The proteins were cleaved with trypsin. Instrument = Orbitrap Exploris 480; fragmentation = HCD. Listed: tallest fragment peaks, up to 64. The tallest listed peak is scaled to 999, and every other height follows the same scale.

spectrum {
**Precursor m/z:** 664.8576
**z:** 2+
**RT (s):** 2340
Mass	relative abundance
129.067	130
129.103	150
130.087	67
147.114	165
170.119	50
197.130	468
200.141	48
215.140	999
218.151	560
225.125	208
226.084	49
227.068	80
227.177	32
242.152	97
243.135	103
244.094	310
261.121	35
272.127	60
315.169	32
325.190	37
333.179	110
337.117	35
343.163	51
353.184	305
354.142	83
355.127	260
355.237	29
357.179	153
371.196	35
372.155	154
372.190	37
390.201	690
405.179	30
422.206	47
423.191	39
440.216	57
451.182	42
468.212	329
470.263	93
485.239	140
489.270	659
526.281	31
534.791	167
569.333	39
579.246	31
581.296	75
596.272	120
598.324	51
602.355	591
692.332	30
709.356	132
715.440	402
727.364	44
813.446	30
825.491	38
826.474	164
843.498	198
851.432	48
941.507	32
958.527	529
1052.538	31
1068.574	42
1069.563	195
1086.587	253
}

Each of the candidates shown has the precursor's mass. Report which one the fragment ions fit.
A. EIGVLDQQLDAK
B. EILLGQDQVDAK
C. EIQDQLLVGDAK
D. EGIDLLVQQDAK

It's C: EIQDQLLVGDAK.

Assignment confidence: firm, 99%
Peak identities:
* 215.140 = a2
* 390.201 = y4
* 489.270 = y5
* 602.355 = y6
* 218.151 = y2
* 958.527 = y9
* 715.440 = y7
* 468.212 = b4-H2O
* 244.094 = QD internal
* 353.184 = b3-H2O
* 1086.587 = y10
* 225.125 = b2-H2O
* 843.498 = y8
* 1069.563 = y10-NH3
* 534.791 = y10-H2O(2+)
* 147.114 = y1
* 826.474 = y8-NH3
* 372.155 = QDQ internal
* 357.179 = IQD internal
* 129.103 = y1-H2O
* 485.239 = IQDQ internal
* 709.356 = b6-H2O
* 596.272 = b5-H2O
* 333.179 = y3
* 243.135 = b2
* 242.152 = IQ internal
* 470.263 = DQLL internal
* 130.087 = y1-NH3
* 272.127 = VGD internal
* 343.163 = VGDA internal
* 200.141 = y2-H2O
* 727.364 = b6
* 1068.574 = y10-H2O
* 825.491 = y8-H2O
* 372.190 = y4-H2O
* 371.196 = b3
* 227.177 = LL internal
* 941.507 = y9-NH3
* 315.169 = y3-H2O
* 355.237 = QLL internal